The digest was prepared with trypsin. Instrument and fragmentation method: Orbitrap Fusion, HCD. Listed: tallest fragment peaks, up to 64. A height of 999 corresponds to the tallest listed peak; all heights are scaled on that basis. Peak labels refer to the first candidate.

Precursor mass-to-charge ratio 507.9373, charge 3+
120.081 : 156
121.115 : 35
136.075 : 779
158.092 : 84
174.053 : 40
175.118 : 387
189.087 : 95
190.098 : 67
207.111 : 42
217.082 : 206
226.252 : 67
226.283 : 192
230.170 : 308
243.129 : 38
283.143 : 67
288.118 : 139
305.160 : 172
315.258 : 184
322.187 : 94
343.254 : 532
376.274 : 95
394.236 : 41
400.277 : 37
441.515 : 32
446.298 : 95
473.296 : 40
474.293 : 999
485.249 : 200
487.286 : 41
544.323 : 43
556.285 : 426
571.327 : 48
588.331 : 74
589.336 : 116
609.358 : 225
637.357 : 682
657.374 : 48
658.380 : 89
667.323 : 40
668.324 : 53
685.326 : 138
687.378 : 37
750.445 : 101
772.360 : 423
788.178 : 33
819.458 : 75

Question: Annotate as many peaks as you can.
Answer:
| m/z | ion |
|---|---|
| 175.118 | y1 |
| 322.187 | y2 |
| 485.249 | y3 |
| 243.129 | y3(2+) |
| 556.285 | y4 |
| 685.326 | y5 |
| 772.360 | y6 |
| 343.254 | b1 |
| 474.293 | b2 |
| 637.357 | b3 |
| 750.445 | b4 |
| 158.092 | y1-17 |
| 305.160 | y2-17 |
| 667.323 | y5-18 |
| 819.458 | b5-18 |
| 315.258 | a1 |
| 446.298 | a2 |
| 609.358 | a3 |
| 189.087 | internal SE-28 |
| 217.082 | internal SE |
| 288.118 | internal SEA |
| 120.081 | imm. F |
| 136.075 | imm. Y |
| 230.170 | intact tag |

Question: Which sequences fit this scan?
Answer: (tmt)-IMYLSEAYFR (99%)

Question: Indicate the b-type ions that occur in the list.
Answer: b1, b2, b3 and b4.

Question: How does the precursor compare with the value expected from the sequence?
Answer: A theoretical m/z of 507.9373 puts the error at 0.0 ppm.

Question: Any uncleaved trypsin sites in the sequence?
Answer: None were missed.